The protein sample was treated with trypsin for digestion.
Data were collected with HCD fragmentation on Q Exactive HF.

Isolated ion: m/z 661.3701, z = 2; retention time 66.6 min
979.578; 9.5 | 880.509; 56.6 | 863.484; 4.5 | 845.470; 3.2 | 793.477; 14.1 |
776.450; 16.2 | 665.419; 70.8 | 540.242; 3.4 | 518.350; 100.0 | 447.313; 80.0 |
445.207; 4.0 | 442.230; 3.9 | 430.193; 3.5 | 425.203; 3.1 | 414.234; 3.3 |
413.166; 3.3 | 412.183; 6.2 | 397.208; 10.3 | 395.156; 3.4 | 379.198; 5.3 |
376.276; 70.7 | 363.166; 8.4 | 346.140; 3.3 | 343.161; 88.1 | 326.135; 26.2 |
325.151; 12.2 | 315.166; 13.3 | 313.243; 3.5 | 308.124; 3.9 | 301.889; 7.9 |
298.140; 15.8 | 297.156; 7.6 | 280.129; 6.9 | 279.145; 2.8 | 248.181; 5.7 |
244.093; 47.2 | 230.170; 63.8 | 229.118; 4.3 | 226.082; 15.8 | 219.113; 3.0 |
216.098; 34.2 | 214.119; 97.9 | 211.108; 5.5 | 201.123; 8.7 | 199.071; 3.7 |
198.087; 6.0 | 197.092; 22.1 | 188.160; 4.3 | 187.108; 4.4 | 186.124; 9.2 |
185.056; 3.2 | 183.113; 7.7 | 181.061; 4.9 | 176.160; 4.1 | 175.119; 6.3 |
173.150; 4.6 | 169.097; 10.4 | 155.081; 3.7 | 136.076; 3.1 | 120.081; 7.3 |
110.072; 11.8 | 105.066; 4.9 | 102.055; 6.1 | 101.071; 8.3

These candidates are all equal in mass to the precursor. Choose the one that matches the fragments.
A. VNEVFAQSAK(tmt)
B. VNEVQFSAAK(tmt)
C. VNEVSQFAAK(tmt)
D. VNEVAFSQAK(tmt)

VNEVSQFAAK(tmt) (C).

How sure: firm, 99%
Peaks accounted for: Imm-Q = 101.07, Imm-E = 102.06, Imm-F = 120.08, VS-H2O internal = 169.10, a2 = 186.12, VS internal = 187.11, b2-NH3 = 197.09, SQ-H2O internal = 198.09, EV-CO internal = 201.12, EV-H2O internal = 211.11, b2 = 214.12, SQ internal = 216.10, FA internal = 219.11, NE-H2O internal = 226.08, EV internal = 229.12, whole tag = 230.17, NE internal = 244.09, a3 = 315.17, b3-H2O = 325.15, b3-NH3 = 326.14, b3 = 343.16, SQF internal = 363.17, y1 = 376.28, a4 = 414.23, b4-NH3 = 425.20, NEVS internal = 430.19, b4 = 442.23, y2 = 447.31, y3 = 518.35, y4 = 665.42, y5-NH3 = 776.45, y5 = 793.48, y6-NH3 = 863.48, y6 = 880.51, y7 = 979.58